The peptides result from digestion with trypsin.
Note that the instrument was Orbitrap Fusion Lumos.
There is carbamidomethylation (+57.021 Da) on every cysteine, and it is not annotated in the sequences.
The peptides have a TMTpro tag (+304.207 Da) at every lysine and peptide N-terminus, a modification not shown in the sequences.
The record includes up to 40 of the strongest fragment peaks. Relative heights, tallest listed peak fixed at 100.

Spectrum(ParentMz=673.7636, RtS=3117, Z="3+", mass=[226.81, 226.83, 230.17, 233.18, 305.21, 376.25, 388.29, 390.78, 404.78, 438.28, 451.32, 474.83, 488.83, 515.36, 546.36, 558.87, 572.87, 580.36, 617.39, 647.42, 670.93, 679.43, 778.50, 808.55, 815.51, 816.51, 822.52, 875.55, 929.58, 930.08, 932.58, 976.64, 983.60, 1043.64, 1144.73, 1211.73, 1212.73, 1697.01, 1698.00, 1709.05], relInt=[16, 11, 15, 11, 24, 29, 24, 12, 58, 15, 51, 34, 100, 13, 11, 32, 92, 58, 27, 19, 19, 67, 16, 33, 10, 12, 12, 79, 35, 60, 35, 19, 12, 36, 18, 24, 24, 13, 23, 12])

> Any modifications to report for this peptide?
No, none to report.

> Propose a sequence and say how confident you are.
AKPAPAPVVEK [0.99]

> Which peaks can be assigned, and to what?
m/z 488.83: b4^2
m/z 572.87: b6^2
m/z 875.55: y5
m/z 679.43: y3
m/z 404.78: b2^2
m/z 580.36: y2
m/z 451.32: y1
m/z 1043.64: y7
m/z 808.55: b2
m/z 376.25: b1
m/z 1212.73: y9 iso1
m/z 1211.73: y9
m/z 305.21: intact tag
m/z 976.64: b4
m/z 670.93: b8^2
m/z 1144.73: b6
m/z 778.50: y4
m/z 438.28: y5^2
m/z 822.52: y10^2

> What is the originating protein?
histidine kinase (Bd3126, Q6MIM8), residues 304 to 314.

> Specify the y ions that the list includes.
y1, y2, y3, y4, y5, y7, y9 and y10.

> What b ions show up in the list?
b1, b2, b4, b6 and b8.

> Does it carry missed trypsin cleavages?
None were missed.